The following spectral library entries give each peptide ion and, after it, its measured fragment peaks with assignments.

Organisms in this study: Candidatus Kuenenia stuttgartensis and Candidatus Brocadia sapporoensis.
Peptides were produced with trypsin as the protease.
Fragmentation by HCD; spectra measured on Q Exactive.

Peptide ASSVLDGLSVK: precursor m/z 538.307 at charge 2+
```
83.061: I = 16
84.082: I = 38 [imm K-NH3]
86.097: I = 100 [imm L/I]
87.056: I = 12
104.054: I = 14
110.072: I = 23
113.072: I = 20
120.082: I = 15
129.103: I = 89 [y1-H2O]
130.087: I = 17 [y1-NH3]
131.082: I = 56 [a2]
136.076: I = 36
141.067: I = 13 [b2-H2O]
141.103: I = 44
147.113: I = 39 [y1]
159.077: I = 48 [b2]
159.113: I = 80 [int. SV-CO]
169.098: I = 15 [int. SV-H2O]
175.120: I = 25
185.165: I = 17
187.108: I = 29 [int. SV]
210.088: I = 41
217.137: I = 20
228.099: I = 74 [b3-H2O]
246.182: I = 20 [y2]
256.130: I = 13
286.141: I = 19 [int. LDG]
299.173: I = 18
327.168: I = 20 [b4-H2O]
333.214: I = 44 [y3]
355.162: I = 16
454.230: I = 19
503.321: I = 56 [y5]
618.349: I = 60 [y6]
647.353: I = 23
720.427: I = 12
731.433: I = 97 [y7]
830.501: I = 21 [y8]
849.466: I = 16
917.534: I = 18 [y9]
```
Estimated probability: 0.99

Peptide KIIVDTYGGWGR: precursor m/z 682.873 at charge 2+
```
101.072: I = 8
101.108: I = 6 [a1]
102.056: I = 6
110.072: I = 27
120.082: I = 15
127.088: I = 5
129.103: I = 100
130.087: I = 9
131.119: I = 14
134.994: I = 19
136.076: I = 24 [imm Y]
147.113: I = 14
173.093: I = 6
175.120: I = 19 [y1]
183.150: I = 7
185.166: I = 9
197.166: I = 19
199.109: I = 5
201.124: I = 7
215.140: I = 7
225.124: I = 7
228.099: I = 6
242.151: I = 16
242.187: I = 6 [b2]
371.194: I = 8
569.346: I = 8
636.334: I = 14
667.261: I = 6
749.419: I = 15
754.469: I = 9
796.378: I = 16 [y7]
862.507: I = 7
910.430: I = 5
911.406: I = 19 [y8]
993.546: I = 7
1010.475: I = 16 [y9]
1019.504: I = 6
1122.594: I = 13
1123.564: I = 27 [y10]
1236.647: I = 8 [y11]
```
Estimated probability: 0.99